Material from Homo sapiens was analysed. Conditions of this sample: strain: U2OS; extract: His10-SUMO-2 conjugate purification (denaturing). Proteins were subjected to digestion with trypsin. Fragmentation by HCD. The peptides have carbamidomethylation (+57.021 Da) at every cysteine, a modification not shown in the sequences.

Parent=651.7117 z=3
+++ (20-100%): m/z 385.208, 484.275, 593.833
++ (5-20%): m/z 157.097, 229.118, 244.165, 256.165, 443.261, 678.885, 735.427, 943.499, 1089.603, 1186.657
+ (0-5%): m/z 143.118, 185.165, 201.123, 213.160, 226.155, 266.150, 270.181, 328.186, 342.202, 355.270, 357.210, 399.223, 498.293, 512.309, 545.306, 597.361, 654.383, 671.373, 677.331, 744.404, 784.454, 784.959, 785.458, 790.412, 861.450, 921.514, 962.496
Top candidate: (carb)-IVEVLGIPPAHILDQAPK
Match probability: 0.99
Other candidates: none
PTMs: carbamylation on the N-terminus
Formula: C90H149N23O25
Matched intensity: 92%
Bonds covered: 13 of 17
Protein: Dual specificity tyrosine-phosphorylation-regulated kinase 1A (DYRK1A, Q13627)
Precursor neutral mass: 1952.113 Da
Order not shown by the fragments: P9-A10, L13-D14, Q15-A16, P17-K18
Ion assignments:
b1+: 157.097
internal VL-CO: 185.165
internal VE-CO: 201.123
internal VL: 213.160
y2-H2O+: 226.155
internal VE: 229.118
y2+: 244.165
b2+: 256.165
internal PPA: 266.150
internal VLG: 270.181
internal VEV: 328.186
internal EVL: 342.202
a3+: 357.210
b3+: 385.208
internal EVLG: 399.223
y4+: 443.261
b4+: 484.275
y10++: 545.306
y11++: 593.833
b5+: 597.361
b6+: 654.383
y6+: 671.373
y13++: 678.885
y14++: 735.427
y7+: 784.454
y15++: 784.959
y15++ iso1: 785.458
y8+: 921.514
y10+: 1089.603
y11+: 1186.657